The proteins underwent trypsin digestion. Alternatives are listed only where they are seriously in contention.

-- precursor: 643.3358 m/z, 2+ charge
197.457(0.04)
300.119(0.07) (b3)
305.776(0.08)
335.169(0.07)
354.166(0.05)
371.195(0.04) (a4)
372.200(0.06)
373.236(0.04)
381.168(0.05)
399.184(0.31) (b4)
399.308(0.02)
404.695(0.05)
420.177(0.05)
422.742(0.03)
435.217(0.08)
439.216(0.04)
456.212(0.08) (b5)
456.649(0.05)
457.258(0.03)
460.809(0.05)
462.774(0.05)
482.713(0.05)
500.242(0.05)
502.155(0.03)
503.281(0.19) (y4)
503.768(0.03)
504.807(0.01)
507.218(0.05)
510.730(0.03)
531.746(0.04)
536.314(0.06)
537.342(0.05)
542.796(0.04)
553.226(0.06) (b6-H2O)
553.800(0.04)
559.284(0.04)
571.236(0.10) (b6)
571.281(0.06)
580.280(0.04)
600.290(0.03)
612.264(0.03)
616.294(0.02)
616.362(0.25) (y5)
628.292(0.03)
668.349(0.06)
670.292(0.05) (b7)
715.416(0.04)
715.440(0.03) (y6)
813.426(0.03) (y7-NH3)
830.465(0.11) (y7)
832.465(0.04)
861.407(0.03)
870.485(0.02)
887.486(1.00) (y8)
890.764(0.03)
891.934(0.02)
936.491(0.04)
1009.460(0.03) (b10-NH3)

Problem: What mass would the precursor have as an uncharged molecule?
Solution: Mass (neutral) 1284.657 Da, computed as (m/z − 1.00728) × 2.

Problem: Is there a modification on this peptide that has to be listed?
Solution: Modified: yes (cyclisation to pyroglutamate on the N-terminus).

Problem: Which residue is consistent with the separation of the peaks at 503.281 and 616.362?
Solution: For a gap of 113.081, the match is leucine or isoleucine (L/I), with residue mass 113.084.

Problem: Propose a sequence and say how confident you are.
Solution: (pyro)-QSTVGDVLNEIK (0.99)

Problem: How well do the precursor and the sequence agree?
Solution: The theoretical value, m/z 643.3353, yields a relative error of +0.7 ppm.

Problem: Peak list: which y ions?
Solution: y4, y5, y6, y7 and y8.